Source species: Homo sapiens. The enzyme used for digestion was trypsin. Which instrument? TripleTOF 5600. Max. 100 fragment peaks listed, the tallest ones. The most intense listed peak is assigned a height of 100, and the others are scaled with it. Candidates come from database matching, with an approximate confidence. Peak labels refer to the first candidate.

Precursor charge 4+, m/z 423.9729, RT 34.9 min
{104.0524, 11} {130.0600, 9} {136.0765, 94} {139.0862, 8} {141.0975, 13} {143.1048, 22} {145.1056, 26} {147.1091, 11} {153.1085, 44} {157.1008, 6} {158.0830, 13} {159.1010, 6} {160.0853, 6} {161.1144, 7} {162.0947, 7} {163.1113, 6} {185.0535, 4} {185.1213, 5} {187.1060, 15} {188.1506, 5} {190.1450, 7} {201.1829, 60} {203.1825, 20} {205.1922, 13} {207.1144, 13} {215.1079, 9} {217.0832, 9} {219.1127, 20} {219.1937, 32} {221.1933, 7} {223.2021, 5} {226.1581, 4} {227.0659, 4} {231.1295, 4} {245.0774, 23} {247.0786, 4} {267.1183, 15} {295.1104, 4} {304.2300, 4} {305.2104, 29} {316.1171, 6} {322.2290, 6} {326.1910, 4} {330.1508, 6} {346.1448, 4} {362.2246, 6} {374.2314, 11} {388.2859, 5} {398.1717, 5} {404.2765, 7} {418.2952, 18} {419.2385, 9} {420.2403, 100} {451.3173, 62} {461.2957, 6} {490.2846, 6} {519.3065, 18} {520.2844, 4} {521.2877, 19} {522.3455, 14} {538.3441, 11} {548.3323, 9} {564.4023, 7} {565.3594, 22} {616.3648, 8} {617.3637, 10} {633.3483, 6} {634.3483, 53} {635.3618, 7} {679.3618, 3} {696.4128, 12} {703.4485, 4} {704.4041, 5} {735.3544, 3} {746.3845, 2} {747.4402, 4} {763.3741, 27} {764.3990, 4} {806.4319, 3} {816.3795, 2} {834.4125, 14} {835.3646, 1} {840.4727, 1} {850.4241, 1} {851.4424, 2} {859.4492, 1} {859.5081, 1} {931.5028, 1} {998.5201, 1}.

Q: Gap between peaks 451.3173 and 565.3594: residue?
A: The interval measures 114.0421 and matches asparagine (N), residue mass 114.0429.

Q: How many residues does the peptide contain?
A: 9 residues in total.

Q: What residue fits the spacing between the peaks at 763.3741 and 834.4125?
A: A difference of 71.0384 is observed; it matches alanine (A), residue mass 71.0371.

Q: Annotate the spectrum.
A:
451.32: y1
565.36: y2
420.24: b1
519.31: b2
763.37: b4
834.41: b5
548.33: y2-NH3
104.05: immonium M
136.08: immonium Y
305.21: whole tag

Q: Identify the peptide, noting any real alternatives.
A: (+304.21)-DVDEAYMNK(+304.21)
Estimated probability: 99%
Runners-up: n/a

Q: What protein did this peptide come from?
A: Keratin, type II cytoskeletal 8 (KRT8, P05787), residues 199 to 207.

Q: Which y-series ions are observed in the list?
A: y1 and y2.

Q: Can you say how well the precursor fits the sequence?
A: The calculated m/z comes out at 423.9735, for an error of -1.5 ppm.